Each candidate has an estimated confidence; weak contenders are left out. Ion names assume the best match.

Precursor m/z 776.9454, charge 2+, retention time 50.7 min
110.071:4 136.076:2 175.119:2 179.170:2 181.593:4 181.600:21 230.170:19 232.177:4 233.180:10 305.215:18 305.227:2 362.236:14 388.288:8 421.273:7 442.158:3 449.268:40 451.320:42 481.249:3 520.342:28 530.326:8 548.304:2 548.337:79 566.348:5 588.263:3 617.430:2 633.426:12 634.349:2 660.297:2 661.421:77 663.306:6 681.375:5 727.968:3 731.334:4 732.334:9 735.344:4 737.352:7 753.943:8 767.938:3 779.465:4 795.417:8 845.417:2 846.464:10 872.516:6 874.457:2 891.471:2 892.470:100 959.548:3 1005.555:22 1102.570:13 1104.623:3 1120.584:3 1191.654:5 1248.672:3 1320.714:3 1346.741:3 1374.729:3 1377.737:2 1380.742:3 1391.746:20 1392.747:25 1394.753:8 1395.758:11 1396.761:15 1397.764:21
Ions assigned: intact tag (305.215); b1 (362.236); a2 (421.273); int(PNS(fo)D) (442.158); b2 (449.268); y1 (451.320); a3 (520.342); b3-H2O (530.326); b3 (548.337); y2 (566.348); a4 (633.426); b4 (661.421); y3 (681.375); prec-H2O++ (767.938); y4 (795.417); b6 (872.516); y5-H2O (874.457); y5 (892.470); y6 (1005.555); b8 (1102.570); y7 (1104.623); y8 (1191.654)
Top candidate: (tmtpro)-GSVLPNS(fo)DK(tmtpro)
Chance of being right: 90%
Modified residues: a TMTpro tag on the N-terminus, formylation on S7 and a TMTpro tag on K9
Theoretical neutral mass: 1551.8754 Da
Mass error: +0.6 ppm
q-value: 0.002
Taxon: Mus musculus

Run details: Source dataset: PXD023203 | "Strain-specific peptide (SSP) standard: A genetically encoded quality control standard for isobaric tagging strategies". This one is from Mus musculus. A TMTpro 16-plex reference sample built from liver proteomes of eight genetically divergent mouse strains serves as a standard to measure reporter-ion interference, using peptides carrying strain-specific missense variants. The same mixed standard was injected in triplicate with three acquisition methods (high-resolution MS2, SPS-MS3, real-time-search MS3), each with and without FAIMS ion mobility. Sample details: material: liver; mixed channels: liver from 8 mouse strains (129S1/SvImJ, A/J, C57BL/6J, CAST/EiJ, NOD/ShiLtJ, NZO/HlLtJ, PWK/PhJ, WSB/EiJ). The peptides come from proteins digested with trypsin. Measured on Orbitrap Eclipse (HCD).